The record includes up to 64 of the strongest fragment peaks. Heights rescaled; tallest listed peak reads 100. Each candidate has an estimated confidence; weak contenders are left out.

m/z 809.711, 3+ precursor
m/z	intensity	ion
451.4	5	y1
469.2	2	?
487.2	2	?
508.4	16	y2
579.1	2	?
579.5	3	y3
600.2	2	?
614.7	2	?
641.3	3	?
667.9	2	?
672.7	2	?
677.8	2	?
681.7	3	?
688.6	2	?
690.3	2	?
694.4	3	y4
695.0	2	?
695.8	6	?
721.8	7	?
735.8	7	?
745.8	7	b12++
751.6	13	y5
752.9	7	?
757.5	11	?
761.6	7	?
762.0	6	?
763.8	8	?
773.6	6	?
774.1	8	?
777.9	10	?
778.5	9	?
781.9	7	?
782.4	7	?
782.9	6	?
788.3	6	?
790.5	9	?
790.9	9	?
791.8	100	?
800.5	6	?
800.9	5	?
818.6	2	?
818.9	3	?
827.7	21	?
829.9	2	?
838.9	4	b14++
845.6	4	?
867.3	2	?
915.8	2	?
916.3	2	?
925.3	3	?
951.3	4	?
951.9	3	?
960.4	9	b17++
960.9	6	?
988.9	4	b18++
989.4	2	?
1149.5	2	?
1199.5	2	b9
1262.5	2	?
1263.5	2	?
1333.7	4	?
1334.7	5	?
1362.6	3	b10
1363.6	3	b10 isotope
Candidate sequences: {"[TMTpro]-DNGYGTDDGYGADAGDAGK[TMTpro]": "90%"}
Modified residues: a TMTpro tag on the N-terminus and a TMTpro tag on K19; Monoisotopic mass: 2426.1119 Da; Bond coverage: 8 of 18; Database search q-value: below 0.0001; Species: Streptomyces formicae; Precursor neutral mass: 2426.111 Da; Order not fixed by the main ion series: D1-G9, G11-A12, D13-A14

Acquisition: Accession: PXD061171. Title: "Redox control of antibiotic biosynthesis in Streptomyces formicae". Sample from Streptomyces formicae. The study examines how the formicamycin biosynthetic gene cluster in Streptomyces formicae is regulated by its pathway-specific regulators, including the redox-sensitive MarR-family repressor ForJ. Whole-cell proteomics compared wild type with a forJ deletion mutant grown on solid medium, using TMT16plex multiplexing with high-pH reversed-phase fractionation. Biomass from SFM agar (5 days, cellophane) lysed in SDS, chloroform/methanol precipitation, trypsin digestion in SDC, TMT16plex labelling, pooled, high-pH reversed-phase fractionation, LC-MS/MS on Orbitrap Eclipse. Sample conditions: material: whole-cell biomass; medium: SFM agar; time: 5 days growth. The digesting enzyme was trypsin. The instrument was Orbitrap Eclipse, and the fragmentation method was CID. Low-resolution MS/MS; allow 0.5 m/z on fragment masses.